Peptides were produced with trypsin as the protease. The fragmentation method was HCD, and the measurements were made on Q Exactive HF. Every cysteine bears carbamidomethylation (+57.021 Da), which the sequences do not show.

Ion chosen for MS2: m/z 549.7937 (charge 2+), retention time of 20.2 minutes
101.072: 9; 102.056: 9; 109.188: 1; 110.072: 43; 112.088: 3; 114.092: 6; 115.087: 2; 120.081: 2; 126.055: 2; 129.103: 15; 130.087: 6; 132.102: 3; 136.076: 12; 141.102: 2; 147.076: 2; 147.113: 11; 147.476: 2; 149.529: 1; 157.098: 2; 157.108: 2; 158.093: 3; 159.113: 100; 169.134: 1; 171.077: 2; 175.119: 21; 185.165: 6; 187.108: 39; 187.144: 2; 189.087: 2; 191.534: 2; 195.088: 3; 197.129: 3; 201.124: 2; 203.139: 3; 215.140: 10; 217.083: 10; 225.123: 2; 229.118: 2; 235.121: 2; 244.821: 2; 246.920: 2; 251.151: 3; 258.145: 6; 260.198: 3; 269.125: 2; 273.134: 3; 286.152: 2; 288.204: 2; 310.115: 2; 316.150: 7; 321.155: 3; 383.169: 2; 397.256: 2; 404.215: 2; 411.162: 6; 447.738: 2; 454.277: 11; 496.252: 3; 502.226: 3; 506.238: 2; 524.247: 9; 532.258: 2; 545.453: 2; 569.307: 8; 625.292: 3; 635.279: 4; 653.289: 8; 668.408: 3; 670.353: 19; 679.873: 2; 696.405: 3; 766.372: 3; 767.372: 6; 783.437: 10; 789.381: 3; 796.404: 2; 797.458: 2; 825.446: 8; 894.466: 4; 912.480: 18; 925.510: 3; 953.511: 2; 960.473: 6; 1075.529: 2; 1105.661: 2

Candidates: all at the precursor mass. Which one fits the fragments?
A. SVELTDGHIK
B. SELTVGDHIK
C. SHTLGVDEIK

Candidate A: SVELTDGHIK.

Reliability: 99%
Annotated peaks: 102.056 immonium E, 110.072 immonium H, 129.103 y_1-H2O, 130.087 y_1-NH3, 147.113 y_1, 159.113 a_2, 187.108 b_2, 187.144 LT-CO internal, 189.087 TD-CO internal, 195.088 GH internal, 197.129 LT-H2O internal, 201.124 VE-CO internal, 215.140 LT internal, 217.083 TD internal, 229.118 VE internal, 251.151 HI internal, 260.198 y_2, 310.115 DGH internal, 316.150 b_3, 397.256 y_3, 411.162 TDGH internal, 447.738 y_8-H2O²⁺, 454.277 y_4, 569.307 y_5, 670.353 y_6, 783.437 y_7, 894.466 y_8-H2O, 912.480 y_8